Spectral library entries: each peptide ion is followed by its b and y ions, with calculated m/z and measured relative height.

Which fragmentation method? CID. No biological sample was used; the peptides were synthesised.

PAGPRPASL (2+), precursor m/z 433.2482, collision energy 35
132.102 (4) <y1>
169.097 (28) <b2>
219.134 (8) <y2>
226.119 (13) <b3>
320.692 (2) <y6^2>
323.171 (1) <b4>
324.185 (7) <b7^2>
349.203 (1) <y7^2>
367.701 (31) <b8^2>
384.722 (5) <y8^2>
387.224 (10) <y4>
479.272 (14) <b5>
576.325 (1) <b6>
640.378 (18) <y6>
647.362 (12) <b7>
697.399 (100) <y7>
734.394 (15) <b8>
768.436 (31) <y8>

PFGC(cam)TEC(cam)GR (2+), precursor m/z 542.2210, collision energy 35
232.140 (2) <y2>
245.128 (14) <b2>
302.150 (6) <b3>
392.171 (11) <y3>
462.181 (5) <b4>
493.695 (12) <y8^2>
521.214 (8) <y4>
563.228 (2) <b5>
622.261 (17) <y5>
692.271 (4) <b6>
782.292 (9) <y6>
839.313 (100) <y7>
852.302 (1) <b7>
986.382 (19) <y8>

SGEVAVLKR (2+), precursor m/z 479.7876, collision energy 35
145.061 (5) <b2>
175.119 (9) <y1>
258.187 (2) <y4^2>
274.103 (35) <b3>
293.705 (4) <y5^2>
303.214 (12) <y2>
343.240 (25) <y6^2>
373.172 (12) <b4>
392.732 (1) <b8^2>
407.761 (18) <y7^2>
416.298 (37) <y3>
436.272 (13) <y8^2>
444.209 (13) <b5>
515.366 (51) <y4>
543.277 (8) <b6>
586.404 (100) <y5>
656.361 (5) <b7>
685.472 (35) <y6>
784.456 (1) <b8>
814.515 (3) <y7>

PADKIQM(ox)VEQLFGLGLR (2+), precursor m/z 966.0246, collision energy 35
284.124 (6) <b3>
288.203 (6) <y2>
345.224 (35) <y3>
412.219 (29) <b4>
452.274 (6) <y8^2>
458.309 (12) <y4>
515.330 (71) <y5>
516.795 (12) <y9^2>
525.303 (47) <b5>
566.330 (6) <y10^2>
578.787 (6) <b10^2>
635.329 (12) <b11^2>
653.362 (38) <b6>
662.398 (94) <y6>
703.877 (12) <y12^2>
708.863 (6) <b12^2>
737.374 (15) <b13^2>
760.419 (18) <y13^2>
775.482 (50) <y7>
793.916 (6) <b14^2>
800.397 (38) <b7>
822.427 (24) <b15^2>
824.466 (88) <y14^2>
878.969 (15) <b16^2>
881.980 (29) <y15^2>
899.466 (38) <b8>
903.541 (65) <y8>
917.498 (15) <y16^2>
1028.508 (38) <b9>
1032.584 (74) <y9>
1131.652 (56) <y10>
1156.567 (24) <b10>
1269.651 (35) <b11>
1278.688 (65) <y11>
1406.746 (100) <y12>
1416.719 (41) <b12>
1473.741 (12) <b13>
1519.830 (50) <y13>
1586.825 (24) <b14>
1643.846 (6) <b15>
1756.930 (26) <b16>

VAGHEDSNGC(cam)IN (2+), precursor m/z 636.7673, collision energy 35
246.145 (16) <y2>
365.193 (2) <b4>
406.175 (4) <y3>
434.183 (2) <b9^2>
463.197 (10) <y4>
494.236 (5) <b5>
514.199 (34) <b10^2>
523.204 (2) <y9^2>
551.715 (7) <y10^2>
570.741 (100) <b11^2>
577.240 (4) <y5>
587.233 (5) <y11^2>
609.263 (14) <b6>
664.272 (7) <y6>
696.295 (7) <b7>
779.299 (3) <y7>
810.338 (21) <b8>
867.359 (12) <b9>
908.341 (2) <y8>
1027.390 (57) <b10>
1045.400 (1) <y9>
1102.422 (3) <y10>
1140.474 (35) <b11>

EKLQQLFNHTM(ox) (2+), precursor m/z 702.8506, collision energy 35
258.145 (9) <b2>
267.101 (18) <y2>
370.719 (8) <b6^2>
371.229 (30) <b3>
389.681 (1) <y6^2>
404.160 (22) <y3>
453.711 (2) <y7^2>
499.287 (14) <b4>
501.274 (15) <b8^2>
517.740 (2) <y8^2>
518.203 (56) <y4>
569.804 (12) <b9^2>
574.282 (12) <y9^2>
620.328 (37) <b10^2>
627.346 (9) <b5>
638.329 (26) <y10^2>
665.271 (100) <y5>
740.430 (22) <b6>
778.355 (71) <y6>
887.499 (26) <b7>
906.414 (48) <y7>
1001.541 (16) <b8>
1034.472 (36) <y8>
1138.600 (28) <b9>
1147.556 (62) <y9>
1239.648 (8) <b10>

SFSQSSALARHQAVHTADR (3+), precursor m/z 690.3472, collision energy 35
235.108 (5) <b2>
300.148 (2) <y5^2>
322.140 (3) <b3>
361.183 (3) <y3>
449.230 (2) <y8^2>
450.198 (2) <b4>
462.231 (16) <y4>
517.760 (11) <y9^2>
518.265 (14) <b10^2>
537.230 (5) <b5>
586.794 (6) <b11^2>
595.810 (14) <y10^2>
599.290 (14) <y5>
624.262 (6) <b6>
631.329 (24) <y11^2>
650.823 (19) <b12^2>
698.358 (6) <y6>
723.390 (22) <y13^2>
735.876 (10) <b14^2>
766.906 (44) <y14^2>
769.395 (13) <y7>
804.406 (8) <b15^2>
808.384 (2) <b8>
810.422 (76) <y15^2>
874.451 (25) <y16^2>
897.454 (8) <y8>
917.967 (100) <y17^2>
947.961 (25) <b18^2>
991.501 (2) <y18^2>
1034.513 (5) <y9>
1035.522 (8) <b10>
1172.581 (5) <b11>

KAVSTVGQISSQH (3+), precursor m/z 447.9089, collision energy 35
156.077 (4) <y1>
186.087 (6) <y3^2>
229.603 (2) <y4^2>
284.135 (5) <y2>
286.145 (17) <y5^2>
293.682 (4) <b6^2>
299.208 (12) <b3>
322.192 (4) <b7^2>
350.175 (6) <y6^2>
371.167 (25) <y3>
378.685 (16) <y7^2>
386.240 (32) <b4>
428.220 (31) <y8^2>
458.199 (100) <y4>
478.743 (2) <y9^2>
486.280 (29) <b10^2>
487.287 (7) <b5>
522.259 (5) <y10^2>
571.283 (35) <y5>
571.794 (11) <y11^2>
586.356 (33) <b6>
593.825 (2) <b12^2>
607.312 (2) <y12^2>
643.377 (8) <b7>
699.342 (3) <y6>
756.363 (11) <y7>
771.436 (31) <b8>
884.520 (1) <b9>

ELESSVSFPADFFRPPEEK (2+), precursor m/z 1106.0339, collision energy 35
372.177 (1) <b3>
459.209 (5) <b4>
502.251 (3) <y4>
599.304 (22) <y5>
645.309 (2) <b6>
666.833 (5) <y11^2>
732.341 (1) <b7>
740.367 (2) <y12^2>
755.405 (14) <y6>
783.883 (5) <y13^2>
833.417 (3) <y14^2>
876.933 (5) <y15^2>
879.409 (3) <b8>
902.473 (11) <y7>
903.938 (5) <b16^2>
920.449 (16) <y16^2>
968.460 (2) <b17^2>
976.462 (3) <b9>
984.971 (6) <y17^2>
1032.981 (3) <b18^2>
1041.513 (11) <y18^2>
1047.499 (1) <b10>
1049.542 (42) <y8>
1162.526 (2) <b11>
1164.568 (7) <y9>
1235.605 (4) <y10>
1309.595 (2) <b12>
1332.658 (100) <y11>
1479.727 (19) <y12>
1566.759 (27) <y13>
1612.764 (22) <b14>
1665.827 (4) <y14>
1752.859 (1) <y15>
1839.891 (1) <y16>
1935.912 (3) <b17>

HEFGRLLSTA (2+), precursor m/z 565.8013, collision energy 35
191.103 (2) <y2>
267.109 (37) <b2>
278.135 (2) <y3>
314.154 (2) <b5^2>
370.696 (4) <b6^2>
414.177 (6) <b3>
427.238 (28) <b7^2>
471.199 (24) <b4>
497.272 (2) <y9^2>
504.303 (1) <y5>
521.277 (61) <b9^2>
627.300 (3) <b5>
660.404 (2) <y6>
717.425 (19) <y7>
740.384 (4) <b6>
853.468 (9) <b7>
864.494 (100) <y8>
940.500 (4) <b8>
993.536 (35) <y9>

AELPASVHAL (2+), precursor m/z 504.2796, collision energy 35
201.087 (30) <b2>
314.171 (32) <b3>
340.198 (5) <y3>
347.698 (17) <y7^2>
404.240 (46) <y8^2>
411.224 (1) <b4>
438.732 (5) <b9^2>
439.266 (5) <y4>
482.261 (5) <b5>
526.298 (3) <y5>
569.293 (2) <b6>
597.336 (2) <y6>
668.361 (3) <b7>
694.388 (100) <y7>
807.472 (15) <y8>

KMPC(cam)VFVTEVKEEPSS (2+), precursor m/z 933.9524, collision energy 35
290.135 (15) <y3>
357.195 (12) <b3>
419.177 (4) <y4>
517.226 (42) <b4>
548.220 (1) <y5>
616.295 (12) <b5>
660.346 (8) <b11^2>
675.843 (2) <y12^2>
676.315 (28) <y6>
724.867 (8) <b12^2>
755.858 (2) <y13^2>
763.363 (8) <b6>
775.383 (28) <y7>
789.389 (38) <b13^2>
804.385 (100) <y14^2>
837.915 (6) <b14^2>
862.431 (23) <b7>
869.905 (36) <y15^2>
881.431 (27) <b15^2>
904.426 (15) <y8>
963.479 (9) <b8>
1005.474 (47) <y9>
1092.522 (20) <b9>
1104.542 (22) <y10>
1191.590 (31) <b10>
1251.610 (39) <y11>
1319.685 (25) <b11>
1350.679 (35) <y12>
1448.728 (13) <b12>
1510.709 (3) <y13>
1577.770 (49) <b13>
1607.762 (31) <y14>
1738.803 (3) <y15>

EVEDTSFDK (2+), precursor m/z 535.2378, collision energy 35
229.118 (6) <b2>
262.140 (28) <y2>
358.161 (3) <b3>
409.208 (33) <y3>
421.182 (44) <y7^2>
470.717 (3) <y8^2>
473.188 (6) <b4>
496.240 (100) <y4>
597.288 (64) <y5>
712.315 (89) <y6>
808.336 (3) <b7>
841.357 (44) <y7>
923.363 (6) <b8>
940.426 (6) <y8>

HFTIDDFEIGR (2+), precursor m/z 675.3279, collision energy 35
285.135 (54) <b2>
345.224 (9) <y3>
368.685 (2) <y6^2>
386.182 (6) <b3>
474.267 (3) <y4>
499.266 (3) <b4>
503.219 (3) <b8^2>
606.798 (5) <y10^2>
614.293 (11) <b5>
621.336 (26) <y5>
729.320 (15) <b6>
736.362 (18) <y6>
851.389 (22) <y7>
876.389 (2) <b7>
964.473 (25) <y8>
1005.431 (6) <b8>
1065.521 (100) <y9>
1118.515 (3) <b9>
1212.589 (26) <y10>